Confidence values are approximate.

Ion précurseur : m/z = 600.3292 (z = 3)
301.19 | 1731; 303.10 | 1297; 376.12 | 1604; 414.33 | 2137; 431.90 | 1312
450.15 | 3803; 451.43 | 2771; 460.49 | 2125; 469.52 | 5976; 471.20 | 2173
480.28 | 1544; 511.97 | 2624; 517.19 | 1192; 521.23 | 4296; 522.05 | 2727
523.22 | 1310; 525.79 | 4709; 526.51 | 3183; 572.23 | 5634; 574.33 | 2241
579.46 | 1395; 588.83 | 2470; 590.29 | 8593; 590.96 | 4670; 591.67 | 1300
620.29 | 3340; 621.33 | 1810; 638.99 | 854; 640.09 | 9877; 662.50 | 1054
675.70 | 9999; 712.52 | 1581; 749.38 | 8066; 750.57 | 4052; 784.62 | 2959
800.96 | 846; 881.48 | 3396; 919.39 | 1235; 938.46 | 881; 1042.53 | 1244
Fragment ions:
m/z 303.10: y3
m/z 450.15: y4
m/z 521.23: y5
m/z 620.29: y6
m/z 749.38: y7
m/z 431.90: y8^2
m/z 919.39: y9
m/z 480.28: b2
m/z 469.52: b7^2
m/z 525.79: b8^2
m/z 590.29: b9^2
m/z 640.09: b10^2
m/z 675.70: b11^2
m/z 784.62: b13^2
m/z 451.43: y9-H2O^2
m/z 460.49: y9^2 or b7-H2O^2
m/z 621.33: y6 iso1
m/z 750.57: y7 iso1
Candidate: [TMT6plex]-HLPSDTGIEVAFAGR, 0.99
Modifications: a TMT 6/10/11-plex tag on the N-terminus; Elemental formula: C77[13C]4H128N21[15N]O24; Precursor error: +4.5 ppm; Source protein: Probable GTP-binding protein EngB (engB, Q8X8H0); Position in protein: 20-34; Taxon: Escherichia coli; Precursor neutral mass: 1797.966 Da

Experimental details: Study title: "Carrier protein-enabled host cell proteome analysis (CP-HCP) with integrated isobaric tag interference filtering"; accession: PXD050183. Species: Escherichia coli. Sample details: strain: DH5-alpha; material: cell lysate digest; medium: LB broth. Protease for the digest: trypsin. Setup: Orbitrap Fusion, CID. Fragment m/z values are accurate only to about 0.5.